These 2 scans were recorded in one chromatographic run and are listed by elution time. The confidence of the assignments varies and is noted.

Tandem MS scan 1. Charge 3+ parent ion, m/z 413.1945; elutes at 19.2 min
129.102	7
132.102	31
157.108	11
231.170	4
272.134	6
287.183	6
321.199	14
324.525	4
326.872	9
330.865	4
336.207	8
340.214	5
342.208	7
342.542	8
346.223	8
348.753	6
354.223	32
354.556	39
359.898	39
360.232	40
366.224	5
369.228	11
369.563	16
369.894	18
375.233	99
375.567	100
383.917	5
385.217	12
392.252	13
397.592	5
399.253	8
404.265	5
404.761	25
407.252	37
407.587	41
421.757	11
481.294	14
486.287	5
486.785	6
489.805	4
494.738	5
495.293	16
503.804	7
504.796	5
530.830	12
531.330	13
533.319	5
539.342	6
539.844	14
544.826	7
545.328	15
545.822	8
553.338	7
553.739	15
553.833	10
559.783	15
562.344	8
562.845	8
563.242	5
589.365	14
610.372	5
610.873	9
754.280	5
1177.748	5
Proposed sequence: no reliable match

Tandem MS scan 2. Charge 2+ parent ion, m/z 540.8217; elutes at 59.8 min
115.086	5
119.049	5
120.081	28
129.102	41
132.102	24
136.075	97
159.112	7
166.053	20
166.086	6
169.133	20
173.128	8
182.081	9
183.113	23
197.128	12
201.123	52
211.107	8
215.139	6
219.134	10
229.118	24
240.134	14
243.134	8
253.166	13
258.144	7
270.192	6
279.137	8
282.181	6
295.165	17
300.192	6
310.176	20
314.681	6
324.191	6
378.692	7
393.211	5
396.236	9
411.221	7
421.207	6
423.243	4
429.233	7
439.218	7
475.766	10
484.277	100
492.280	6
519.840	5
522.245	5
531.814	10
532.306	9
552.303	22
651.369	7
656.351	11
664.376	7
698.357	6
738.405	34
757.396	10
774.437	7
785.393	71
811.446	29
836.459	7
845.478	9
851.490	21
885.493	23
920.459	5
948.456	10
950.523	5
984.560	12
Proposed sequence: no peptide assigned

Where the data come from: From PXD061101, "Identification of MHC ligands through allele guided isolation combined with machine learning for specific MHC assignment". Derived from Homo sapiens. Experimental condition: strain: LP-1; material: cell line MHC class I immunopeptides; extract: 35% acetonitrile C18 elution. Digestion: none; peptides measured without protease treatment. Instrument: Q Exactive; fragmentation: HCD.